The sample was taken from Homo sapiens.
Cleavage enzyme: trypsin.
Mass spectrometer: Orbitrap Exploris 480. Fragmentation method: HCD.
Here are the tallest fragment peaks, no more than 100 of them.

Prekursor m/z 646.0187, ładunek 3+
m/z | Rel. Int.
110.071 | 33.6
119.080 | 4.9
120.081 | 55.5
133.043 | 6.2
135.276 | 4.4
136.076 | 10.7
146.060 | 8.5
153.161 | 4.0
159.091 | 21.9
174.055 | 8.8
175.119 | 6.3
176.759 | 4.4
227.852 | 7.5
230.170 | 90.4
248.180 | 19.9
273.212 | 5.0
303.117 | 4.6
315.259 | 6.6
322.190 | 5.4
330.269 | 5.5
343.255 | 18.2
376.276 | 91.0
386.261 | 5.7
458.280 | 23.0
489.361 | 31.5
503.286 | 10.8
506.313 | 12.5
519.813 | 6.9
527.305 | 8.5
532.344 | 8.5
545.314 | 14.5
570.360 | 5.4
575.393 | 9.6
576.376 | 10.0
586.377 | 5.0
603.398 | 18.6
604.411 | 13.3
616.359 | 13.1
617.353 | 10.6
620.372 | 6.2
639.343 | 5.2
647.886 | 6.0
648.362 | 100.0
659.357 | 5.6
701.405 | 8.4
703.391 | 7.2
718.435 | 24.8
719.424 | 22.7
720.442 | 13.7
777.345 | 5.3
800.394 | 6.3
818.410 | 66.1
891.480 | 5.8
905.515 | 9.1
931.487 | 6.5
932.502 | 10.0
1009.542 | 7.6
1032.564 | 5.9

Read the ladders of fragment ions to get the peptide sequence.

For precursor m/z 646.0187 and charge 3+: neutral mass 1935.034 Da.

y fragments, read from the C-terminus, starting with one water and one proton (19.018):
y1 376.276: +357.258 = K(+229.16)
y2 489.361: +113.085 = L/I
y3 603.398: +114.037 = N
y4 718.435: +115.037 = D
Taking the last y ion from MH+ leaves 1217.61 = an open gap

b series, read from the N-terminus, beginning at a proton (1.007):
b(n) 458.280: +457.273 = tentatively D + L/I, or E + V, or M + P, after taking off the terminal +229.16, order unknown
b(n) 545.314: +87.034 = S
b(n) 616.359: +71.045 = A
b(n) 703.391: +87.032 = S
b(n) 818.410: +115.019 = D
b(n) 931.487: +113.077 = L/I

Between the cleavages of b 931.487 and y 718.435, by the precursor mass: 287.13 = tentatively M + R, or T + W, order unknown

Sequence with mass gaps: <gap 457.273>SASDL<gap 287.13>DNLK[+229.1629]. L is written for L/I.

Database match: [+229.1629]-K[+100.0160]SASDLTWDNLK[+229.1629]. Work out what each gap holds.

457.273 = [+229.1629]-K[+100.0160] (calculated 457.274)
287.13 = TW (calculated 287.127)
Its calculated mass is 1935.036 Da, and the precursor gives 1935.034.

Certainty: 90%
Annotated peaks: imm. W at 159.09 | intact tag at 230.17 | y1 at 376.28 | b1 at 458.28 | y2 at 489.36 | y6^2 at 503.29 | b2-18 at 527.31 | b2 at 545.31 | y3-17 at 586.38 | y3 at 603.40 | b3 at 616.36 | y4-17 at 701.41 | b4 at 703.39 | y4 at 718.44 | b5-18 at 800.39 | b5 at 818.41 | b6 at 931.49